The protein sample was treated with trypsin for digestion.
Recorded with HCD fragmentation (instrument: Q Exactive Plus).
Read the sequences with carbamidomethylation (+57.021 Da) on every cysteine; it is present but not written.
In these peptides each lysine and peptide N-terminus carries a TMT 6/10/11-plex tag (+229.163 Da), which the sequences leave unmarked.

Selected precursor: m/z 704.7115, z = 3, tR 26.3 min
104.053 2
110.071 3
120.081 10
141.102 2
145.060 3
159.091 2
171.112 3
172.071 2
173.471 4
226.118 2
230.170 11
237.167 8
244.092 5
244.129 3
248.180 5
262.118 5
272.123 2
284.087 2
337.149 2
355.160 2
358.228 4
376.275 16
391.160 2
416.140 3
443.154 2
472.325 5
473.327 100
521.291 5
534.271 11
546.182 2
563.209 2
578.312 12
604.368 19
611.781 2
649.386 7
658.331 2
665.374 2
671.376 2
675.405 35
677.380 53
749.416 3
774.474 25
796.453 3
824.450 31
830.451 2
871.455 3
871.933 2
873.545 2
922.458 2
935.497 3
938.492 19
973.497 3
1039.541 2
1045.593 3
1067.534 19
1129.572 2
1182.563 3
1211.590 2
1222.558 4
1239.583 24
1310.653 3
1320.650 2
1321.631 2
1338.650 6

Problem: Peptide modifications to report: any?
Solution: Yes. To be listed: deamidation on N8.

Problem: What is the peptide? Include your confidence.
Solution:
  QYGVFNEN[Deamidated]GVVAMPK	99%

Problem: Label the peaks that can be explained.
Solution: {"376.275": "y1 +K", "473.327": "y2 +P", "237.167": "y2 2+", "604.368": "y3 +M", "675.405": "y4 +A", "774.474": "y5 +V", "873.545": "y6 +V", "1045.593": "y8 +N[Deamidated]G", "358.228": "b1 +Q", "521.291": "b2 +Y", "578.312": "b3 +G", "677.380": "b4 +V", "824.450": "b5 +F", "938.492": "b6 +N", "1067.534": "b7 +E", "1182.563": "b8 +N[Deamidated]", "1239.583": "b9 +G", "1338.650": "b10 +V", "1222.558": "b9-NH3", "1320.650": "b10-H2O", "1321.631": "b10-NH3", "649.386": "a4", "796.453": "a5", "1039.541": "a7", "1211.590": "a9", "1310.653": "a10", "171.112": "internal VA", "244.092": "internal NE", "262.118": "internal FN", "272.123": "internal N[Deamidated]GV", "391.160": "internal FNE", "416.140": "internal NEN[Deamidated]G", "104.053": "immonium M", "120.081": "immonium F", "230.170": "cleaved tag"}

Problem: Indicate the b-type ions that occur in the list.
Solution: b1, b2, b3, b4, b5, b6, b7, b8, b9 and b10.

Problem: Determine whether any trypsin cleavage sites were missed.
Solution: No, none.

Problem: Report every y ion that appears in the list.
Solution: y1, y2, y3, y4, y5, y6 and y8.

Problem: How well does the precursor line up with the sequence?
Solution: The calculated m/z comes out at 704.7115, for an error of 0.0 ppm.